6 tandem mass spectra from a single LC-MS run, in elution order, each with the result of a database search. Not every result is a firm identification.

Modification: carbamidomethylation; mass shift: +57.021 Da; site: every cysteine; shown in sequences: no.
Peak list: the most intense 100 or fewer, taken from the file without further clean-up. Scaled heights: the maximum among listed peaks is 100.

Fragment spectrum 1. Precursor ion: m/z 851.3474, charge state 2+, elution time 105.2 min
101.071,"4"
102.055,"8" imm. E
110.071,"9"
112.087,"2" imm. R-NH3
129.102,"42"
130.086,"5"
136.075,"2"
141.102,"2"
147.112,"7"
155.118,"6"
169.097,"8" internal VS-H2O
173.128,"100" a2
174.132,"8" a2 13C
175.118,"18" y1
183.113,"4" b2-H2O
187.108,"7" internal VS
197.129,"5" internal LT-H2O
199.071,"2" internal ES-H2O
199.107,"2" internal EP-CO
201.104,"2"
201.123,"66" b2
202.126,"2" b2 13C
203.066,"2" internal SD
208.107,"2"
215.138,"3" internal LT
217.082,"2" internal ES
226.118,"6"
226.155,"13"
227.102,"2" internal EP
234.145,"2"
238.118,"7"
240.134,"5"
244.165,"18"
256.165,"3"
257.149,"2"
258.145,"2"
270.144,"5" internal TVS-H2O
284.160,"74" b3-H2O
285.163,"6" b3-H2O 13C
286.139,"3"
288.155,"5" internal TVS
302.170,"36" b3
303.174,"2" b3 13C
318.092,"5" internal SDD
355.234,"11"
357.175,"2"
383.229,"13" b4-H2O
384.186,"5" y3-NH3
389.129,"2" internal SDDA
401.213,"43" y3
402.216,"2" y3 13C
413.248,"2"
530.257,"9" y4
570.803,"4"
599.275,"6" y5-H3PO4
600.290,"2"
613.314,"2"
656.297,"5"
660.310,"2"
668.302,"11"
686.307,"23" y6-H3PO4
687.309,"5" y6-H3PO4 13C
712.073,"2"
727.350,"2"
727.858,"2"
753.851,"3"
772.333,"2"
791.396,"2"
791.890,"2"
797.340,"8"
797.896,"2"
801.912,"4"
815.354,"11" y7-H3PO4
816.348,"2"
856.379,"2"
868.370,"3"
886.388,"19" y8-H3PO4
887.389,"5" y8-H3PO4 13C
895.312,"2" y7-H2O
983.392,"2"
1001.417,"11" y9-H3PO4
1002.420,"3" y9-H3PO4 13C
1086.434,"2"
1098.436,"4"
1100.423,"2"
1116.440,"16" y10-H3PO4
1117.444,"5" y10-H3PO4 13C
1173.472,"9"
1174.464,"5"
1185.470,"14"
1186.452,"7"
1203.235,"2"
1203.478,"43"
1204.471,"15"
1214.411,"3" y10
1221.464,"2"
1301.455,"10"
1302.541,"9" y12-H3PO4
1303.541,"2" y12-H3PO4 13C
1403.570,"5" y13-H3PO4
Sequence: SLTVSDDAESS(ph)EPER, 0.80; or SLTVSDDAES(ph)SEPER, 0.20
Same sequence; the site is what is uncertain.
Species: Homo sapiens | Observed mass: 1700.680 Da

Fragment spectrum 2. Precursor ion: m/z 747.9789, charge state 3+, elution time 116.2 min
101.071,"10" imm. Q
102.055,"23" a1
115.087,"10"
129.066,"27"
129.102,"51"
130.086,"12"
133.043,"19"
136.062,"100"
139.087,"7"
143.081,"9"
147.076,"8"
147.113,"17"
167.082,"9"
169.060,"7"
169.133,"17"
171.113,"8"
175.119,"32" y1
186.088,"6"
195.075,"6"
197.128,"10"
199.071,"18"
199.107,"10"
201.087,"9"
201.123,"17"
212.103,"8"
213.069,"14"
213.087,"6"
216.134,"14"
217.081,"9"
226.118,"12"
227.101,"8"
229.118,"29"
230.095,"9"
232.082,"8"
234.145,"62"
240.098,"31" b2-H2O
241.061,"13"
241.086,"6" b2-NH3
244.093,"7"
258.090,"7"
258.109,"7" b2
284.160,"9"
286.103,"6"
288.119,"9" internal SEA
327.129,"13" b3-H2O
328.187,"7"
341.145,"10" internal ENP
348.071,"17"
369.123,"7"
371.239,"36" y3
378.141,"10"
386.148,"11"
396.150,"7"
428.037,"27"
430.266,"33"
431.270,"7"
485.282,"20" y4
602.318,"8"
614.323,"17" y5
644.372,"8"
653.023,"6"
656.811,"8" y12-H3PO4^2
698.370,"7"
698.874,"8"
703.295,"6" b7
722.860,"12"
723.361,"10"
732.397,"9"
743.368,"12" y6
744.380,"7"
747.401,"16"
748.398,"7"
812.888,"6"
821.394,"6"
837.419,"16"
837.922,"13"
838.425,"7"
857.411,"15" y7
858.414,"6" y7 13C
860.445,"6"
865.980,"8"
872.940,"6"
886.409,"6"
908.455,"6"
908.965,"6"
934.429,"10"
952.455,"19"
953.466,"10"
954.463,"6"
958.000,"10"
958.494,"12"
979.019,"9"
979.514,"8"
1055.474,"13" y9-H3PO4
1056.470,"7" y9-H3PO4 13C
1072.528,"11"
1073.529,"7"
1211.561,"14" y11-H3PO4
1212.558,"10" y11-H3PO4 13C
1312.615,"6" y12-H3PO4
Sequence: EQSSEAAETGVS(ph)ENEENPVR, 0.99
Species: Homo sapiens | Observed mass: 2240.915 Da

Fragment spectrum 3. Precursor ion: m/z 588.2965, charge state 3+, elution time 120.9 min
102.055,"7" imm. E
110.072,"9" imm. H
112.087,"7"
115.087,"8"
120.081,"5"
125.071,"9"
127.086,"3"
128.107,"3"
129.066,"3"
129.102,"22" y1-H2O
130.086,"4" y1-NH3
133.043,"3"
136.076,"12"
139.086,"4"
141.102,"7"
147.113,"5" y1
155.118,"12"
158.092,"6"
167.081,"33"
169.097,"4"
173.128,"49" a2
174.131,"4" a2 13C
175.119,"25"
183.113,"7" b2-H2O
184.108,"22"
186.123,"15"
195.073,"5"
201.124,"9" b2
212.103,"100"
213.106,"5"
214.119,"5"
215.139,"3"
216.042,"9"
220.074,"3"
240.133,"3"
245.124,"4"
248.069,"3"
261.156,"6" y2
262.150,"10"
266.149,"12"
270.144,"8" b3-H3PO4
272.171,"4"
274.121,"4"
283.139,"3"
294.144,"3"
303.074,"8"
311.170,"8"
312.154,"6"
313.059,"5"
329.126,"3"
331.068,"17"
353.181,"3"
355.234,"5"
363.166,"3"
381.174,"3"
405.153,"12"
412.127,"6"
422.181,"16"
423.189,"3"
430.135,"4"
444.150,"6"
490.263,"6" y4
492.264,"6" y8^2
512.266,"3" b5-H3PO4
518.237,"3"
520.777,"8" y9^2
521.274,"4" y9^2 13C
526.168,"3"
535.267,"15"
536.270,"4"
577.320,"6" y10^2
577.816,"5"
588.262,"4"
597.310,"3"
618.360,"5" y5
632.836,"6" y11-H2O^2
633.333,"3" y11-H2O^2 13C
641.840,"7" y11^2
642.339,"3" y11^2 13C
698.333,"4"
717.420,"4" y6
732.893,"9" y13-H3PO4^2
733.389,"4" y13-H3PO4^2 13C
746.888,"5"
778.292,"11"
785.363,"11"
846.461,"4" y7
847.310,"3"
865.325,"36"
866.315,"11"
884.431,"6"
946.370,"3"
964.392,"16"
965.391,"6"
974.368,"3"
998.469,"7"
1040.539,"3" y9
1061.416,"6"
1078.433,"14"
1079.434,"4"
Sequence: SLS(ph)IEIGHEVKTQNK, 0.95
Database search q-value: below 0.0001 | Species: Homo sapiens | Observed mass: 1761.868 Da

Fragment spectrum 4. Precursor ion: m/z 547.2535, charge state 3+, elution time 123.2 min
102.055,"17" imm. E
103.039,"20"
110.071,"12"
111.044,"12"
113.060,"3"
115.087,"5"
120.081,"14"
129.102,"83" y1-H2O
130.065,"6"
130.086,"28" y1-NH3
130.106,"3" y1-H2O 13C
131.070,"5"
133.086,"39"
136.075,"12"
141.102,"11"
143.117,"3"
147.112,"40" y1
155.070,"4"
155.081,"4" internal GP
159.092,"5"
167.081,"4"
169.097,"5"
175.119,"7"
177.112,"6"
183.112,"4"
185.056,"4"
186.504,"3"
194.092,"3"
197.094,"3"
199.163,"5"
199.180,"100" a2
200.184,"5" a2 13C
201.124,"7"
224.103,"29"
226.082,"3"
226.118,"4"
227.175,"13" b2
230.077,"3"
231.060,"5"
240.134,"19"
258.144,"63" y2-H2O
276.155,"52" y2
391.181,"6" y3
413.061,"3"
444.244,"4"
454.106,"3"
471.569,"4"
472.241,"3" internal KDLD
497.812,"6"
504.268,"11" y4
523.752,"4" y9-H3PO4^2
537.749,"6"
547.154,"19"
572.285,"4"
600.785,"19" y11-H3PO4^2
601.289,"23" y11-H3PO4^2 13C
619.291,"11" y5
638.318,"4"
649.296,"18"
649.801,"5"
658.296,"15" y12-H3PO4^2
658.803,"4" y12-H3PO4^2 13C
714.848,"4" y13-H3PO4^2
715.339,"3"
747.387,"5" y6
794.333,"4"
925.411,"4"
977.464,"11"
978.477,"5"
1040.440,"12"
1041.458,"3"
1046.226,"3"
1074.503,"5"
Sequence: LLDGPS(ph)TEKDLDEK, 0.90; or LLDGPST(ph)EKDLDEK, 0.05
Same sequence; the site is what is uncertain.
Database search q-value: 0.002 | Species: Homo sapiens | Observed mass: 1638.739 Da

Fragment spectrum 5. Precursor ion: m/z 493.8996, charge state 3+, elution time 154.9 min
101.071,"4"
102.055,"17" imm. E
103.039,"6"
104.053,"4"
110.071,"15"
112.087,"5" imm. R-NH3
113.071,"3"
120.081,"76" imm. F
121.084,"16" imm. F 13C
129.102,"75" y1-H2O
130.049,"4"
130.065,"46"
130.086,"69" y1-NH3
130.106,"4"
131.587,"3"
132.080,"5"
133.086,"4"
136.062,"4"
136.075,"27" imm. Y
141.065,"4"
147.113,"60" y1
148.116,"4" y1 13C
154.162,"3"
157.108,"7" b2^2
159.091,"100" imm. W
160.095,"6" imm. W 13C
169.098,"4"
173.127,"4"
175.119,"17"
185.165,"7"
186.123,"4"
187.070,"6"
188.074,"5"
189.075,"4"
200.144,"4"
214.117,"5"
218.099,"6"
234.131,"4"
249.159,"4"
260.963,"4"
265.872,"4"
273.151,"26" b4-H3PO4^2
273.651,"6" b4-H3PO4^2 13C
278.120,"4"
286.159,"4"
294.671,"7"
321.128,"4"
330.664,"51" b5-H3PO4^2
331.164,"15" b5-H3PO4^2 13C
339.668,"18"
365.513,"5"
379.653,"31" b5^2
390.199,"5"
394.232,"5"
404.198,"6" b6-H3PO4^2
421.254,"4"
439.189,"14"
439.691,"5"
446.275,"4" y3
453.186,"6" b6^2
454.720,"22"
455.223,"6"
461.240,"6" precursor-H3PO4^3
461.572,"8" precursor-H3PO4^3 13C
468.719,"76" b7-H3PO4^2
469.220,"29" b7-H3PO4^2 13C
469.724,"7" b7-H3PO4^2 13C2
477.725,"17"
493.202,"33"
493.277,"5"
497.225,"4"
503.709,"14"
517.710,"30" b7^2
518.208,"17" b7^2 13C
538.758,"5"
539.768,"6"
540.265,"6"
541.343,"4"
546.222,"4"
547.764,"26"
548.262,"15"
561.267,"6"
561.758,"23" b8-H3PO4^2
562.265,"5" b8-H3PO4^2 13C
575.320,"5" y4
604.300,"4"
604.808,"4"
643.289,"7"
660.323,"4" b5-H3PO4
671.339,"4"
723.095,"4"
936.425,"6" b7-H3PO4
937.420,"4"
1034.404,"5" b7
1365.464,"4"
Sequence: RRYS(ph)DFEWLK, 0.99
Species: Homo sapiens | Observed mass: 1478.677 Da

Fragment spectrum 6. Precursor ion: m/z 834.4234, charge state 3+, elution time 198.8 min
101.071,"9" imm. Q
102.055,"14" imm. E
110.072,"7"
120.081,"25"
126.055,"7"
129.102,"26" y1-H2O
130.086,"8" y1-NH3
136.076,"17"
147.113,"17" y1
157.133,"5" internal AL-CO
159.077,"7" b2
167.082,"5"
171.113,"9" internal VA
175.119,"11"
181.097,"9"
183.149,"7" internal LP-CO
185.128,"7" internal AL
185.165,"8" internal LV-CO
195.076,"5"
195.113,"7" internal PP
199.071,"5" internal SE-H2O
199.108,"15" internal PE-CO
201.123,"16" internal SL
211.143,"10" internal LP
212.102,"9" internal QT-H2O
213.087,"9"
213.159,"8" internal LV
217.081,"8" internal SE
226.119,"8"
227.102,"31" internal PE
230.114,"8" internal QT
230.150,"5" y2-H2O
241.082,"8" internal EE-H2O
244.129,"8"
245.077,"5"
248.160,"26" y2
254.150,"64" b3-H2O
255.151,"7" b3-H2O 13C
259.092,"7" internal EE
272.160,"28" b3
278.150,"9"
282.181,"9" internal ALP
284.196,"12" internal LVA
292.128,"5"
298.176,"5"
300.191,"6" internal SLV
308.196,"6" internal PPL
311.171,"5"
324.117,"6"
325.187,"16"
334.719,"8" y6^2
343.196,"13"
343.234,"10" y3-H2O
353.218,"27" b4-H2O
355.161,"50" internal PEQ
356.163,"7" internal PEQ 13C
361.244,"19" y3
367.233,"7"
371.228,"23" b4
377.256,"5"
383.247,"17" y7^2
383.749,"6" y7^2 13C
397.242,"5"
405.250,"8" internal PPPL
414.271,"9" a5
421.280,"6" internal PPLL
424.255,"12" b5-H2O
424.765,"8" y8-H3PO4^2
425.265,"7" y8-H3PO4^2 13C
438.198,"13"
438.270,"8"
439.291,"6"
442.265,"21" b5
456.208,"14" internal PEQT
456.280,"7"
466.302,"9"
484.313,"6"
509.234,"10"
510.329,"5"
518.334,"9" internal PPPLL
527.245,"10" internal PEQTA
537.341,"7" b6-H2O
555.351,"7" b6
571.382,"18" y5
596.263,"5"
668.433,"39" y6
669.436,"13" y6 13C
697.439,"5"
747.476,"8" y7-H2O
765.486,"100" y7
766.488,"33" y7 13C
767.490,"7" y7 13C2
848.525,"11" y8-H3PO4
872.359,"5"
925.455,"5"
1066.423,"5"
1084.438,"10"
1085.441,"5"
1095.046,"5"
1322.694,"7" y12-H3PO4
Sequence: ASLVALPEQTASEEET(ph)PPPLLTK, 0.90; or ASLVALPEQTAS(ph)EEETPPPLLTK, 0.05
Same sequence; the site is what is uncertain.
Species: Homo sapiens | Observed mass: 2500.248 Da

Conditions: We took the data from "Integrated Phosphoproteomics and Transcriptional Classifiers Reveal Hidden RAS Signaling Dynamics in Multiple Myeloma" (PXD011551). The origin of the sample is Homo sapiens. Cells lysed in guanidine HCl, trypsin digested, desalted on C18, phosphopeptides enriched by Fe3+-IMAC; nanoLC 3.5 h gradient on C18, Q Exactive Plus, data-dependent HCD, label-free. Recorded for this sample: health: multiple myeloma; strain: AMO-1; extract: phosphopeptide enrichment (Fe3+-IMAC). Digestion of the proteins employed trypsin. Run on Q Exactive Plus, fragmented with HCD.